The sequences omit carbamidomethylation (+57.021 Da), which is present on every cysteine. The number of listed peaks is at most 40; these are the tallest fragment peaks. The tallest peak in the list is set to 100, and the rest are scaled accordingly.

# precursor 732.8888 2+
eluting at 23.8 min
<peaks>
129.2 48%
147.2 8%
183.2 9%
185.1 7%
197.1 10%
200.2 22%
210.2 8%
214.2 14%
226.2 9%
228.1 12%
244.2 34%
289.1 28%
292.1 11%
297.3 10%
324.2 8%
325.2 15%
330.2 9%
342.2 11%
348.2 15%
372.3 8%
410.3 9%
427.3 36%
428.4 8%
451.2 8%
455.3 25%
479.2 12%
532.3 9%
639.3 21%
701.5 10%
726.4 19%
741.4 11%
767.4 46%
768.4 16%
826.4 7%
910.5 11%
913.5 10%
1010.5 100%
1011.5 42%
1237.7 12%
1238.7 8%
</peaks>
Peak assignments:
| m/z | ion |
|---|---|
| 1010.5 | y8 |
| 129.2 | y1-H2O |
| 1011.5 | y8 13C |
| 427.3 | a4 |
| 244.2 | y2 |
| 455.3 | b4 |
| 200.2 | a2 |
| 639.3 | b6 |
| 325.2 | b3-NH3 |
| 228.1 | b2 |
| 1237.7 | y10 |
| 342.2 | b3 |
| 913.5 | y7 |
| 226.2 | y2-H2O |
| 532.3 | y4 |
| 1238.7 | y10 13C |
| 210.2 | b2-H2O |
| 324.2 | b3-H2O |
| 372.3 | y3 |
| 147.2 | y1 |
| 826.4 | y6 |
Proposed peptides:
* KVNIPSYMCKPK	99%
Modifications: only the fixed ones
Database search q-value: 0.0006
Neutral mass: 1463.763 Da
Residues whose order the peaks leave open: K1-V2, Y7-M8

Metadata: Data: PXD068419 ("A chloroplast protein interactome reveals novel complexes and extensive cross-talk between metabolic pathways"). The biological material was derived from Chlamydomonas reinhardtii. Sample conditions: material: cells; genotype: expressing Venus-3xFLAG-tagged chloroplast protein; treatment: anti-FLAG affinity purification; medium: TP medium, air bubbling, 150 umol photons m-2 s-1 light; extract: FLAG pull-down eluate, in-gel tryptic digest. Protease for the digest: trypsin. What were the spectra measured on? Orbitrap Fusion Lumos. Fragment tolerance: 0.5 m/z.